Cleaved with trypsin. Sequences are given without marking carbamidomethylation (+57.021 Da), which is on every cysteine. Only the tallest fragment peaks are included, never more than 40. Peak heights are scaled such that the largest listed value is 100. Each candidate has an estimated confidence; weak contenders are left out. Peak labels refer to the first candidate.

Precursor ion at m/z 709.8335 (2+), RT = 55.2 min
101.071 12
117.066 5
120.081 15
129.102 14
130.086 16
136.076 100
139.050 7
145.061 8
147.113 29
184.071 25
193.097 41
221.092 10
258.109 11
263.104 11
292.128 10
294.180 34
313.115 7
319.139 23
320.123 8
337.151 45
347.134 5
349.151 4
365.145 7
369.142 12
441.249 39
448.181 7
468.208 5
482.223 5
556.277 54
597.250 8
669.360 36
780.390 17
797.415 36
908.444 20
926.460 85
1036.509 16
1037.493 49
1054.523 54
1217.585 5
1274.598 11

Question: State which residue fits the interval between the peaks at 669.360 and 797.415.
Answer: Delta = 128.055; match: glutamine (Q) (residue mass 128.059).

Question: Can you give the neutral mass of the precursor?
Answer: Computed: 1417.652 Da. Method: (m/z − 1.00728) × 2.

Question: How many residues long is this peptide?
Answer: 12 residues long.

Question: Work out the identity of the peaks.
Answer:
* 147.11 = y1+
* 294.18 = y2+
* 441.25 = y3+
* 556.28 = y4+
* 669.36 = y5+
* 797.42 = y6+
* 926.46 = y7+
* 1054.52 = y8+
* 1217.59 = y9+
* 1274.60 = y10+
* 145.06 = b2+
* 365.15 = b4+
* 129.10 = y1-H2O+
* 130.09 = y1-NH3+
* 780.39 = y6-NH3+
* 908.44 = y7-H2O+
* 1036.51 = y8-H2O+
* 1037.49 = y8-NH3+
* 184.07 = b3-H2O+
* 347.13 = b4-H2O+
* 117.07 = a2+
* 337.15 = a4+
* 193.10 = GY-CO internal
* 221.09 = GY internal
* 258.11 = QE internal
* 263.10 = DF internal
* 292.13 = YQ internal
* 349.15 = GYQ internal
* 101.07 = imm. Q
* 120.08 = imm. F
* 136.08 = imm. Y

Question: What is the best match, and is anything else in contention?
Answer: GSGYQEQIDFFK
Confidence: confident, 99%